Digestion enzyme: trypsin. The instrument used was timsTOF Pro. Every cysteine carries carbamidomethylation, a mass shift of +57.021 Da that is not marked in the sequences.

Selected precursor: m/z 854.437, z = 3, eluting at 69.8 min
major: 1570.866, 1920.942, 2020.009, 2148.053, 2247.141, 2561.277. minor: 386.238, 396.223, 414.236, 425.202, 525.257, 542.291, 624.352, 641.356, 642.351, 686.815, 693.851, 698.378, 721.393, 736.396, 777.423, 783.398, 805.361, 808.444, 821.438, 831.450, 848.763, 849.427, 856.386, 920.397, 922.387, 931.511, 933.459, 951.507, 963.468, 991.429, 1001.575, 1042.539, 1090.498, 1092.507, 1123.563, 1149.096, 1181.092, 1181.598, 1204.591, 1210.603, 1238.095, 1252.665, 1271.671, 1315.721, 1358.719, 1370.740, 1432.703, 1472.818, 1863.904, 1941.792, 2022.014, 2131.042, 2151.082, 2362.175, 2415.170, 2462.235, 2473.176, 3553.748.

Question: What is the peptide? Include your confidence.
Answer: VTNVQVGPRPYFLVADM(ox)DEGPLK, 0.99

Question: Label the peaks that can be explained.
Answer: y7 (805.361); y8 (920.397); y9 (991.429); y10 (1090.498); y16 (1863.904); y17 (1920.942); y18 (2020.009); y20 (2247.141); y21^2 (1181.092); y22 (2462.235); b4 (414.236); b5 (542.291); b6 (641.356); b7 (698.378); b12 (1358.719); b13^2 (736.396); b14 (1570.866); b15^2 (821.438); b19 (2148.053); b22 (2415.170); y21-CH4SO^2 (1149.096); b4-H2O (396.223); b5-NH3 (525.257); b8-H2O (777.423); b19-NH3 (2131.042); a4 (386.238); precursor-NH3^3 (848.763); precursor (2561.277)

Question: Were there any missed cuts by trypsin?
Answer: There are none.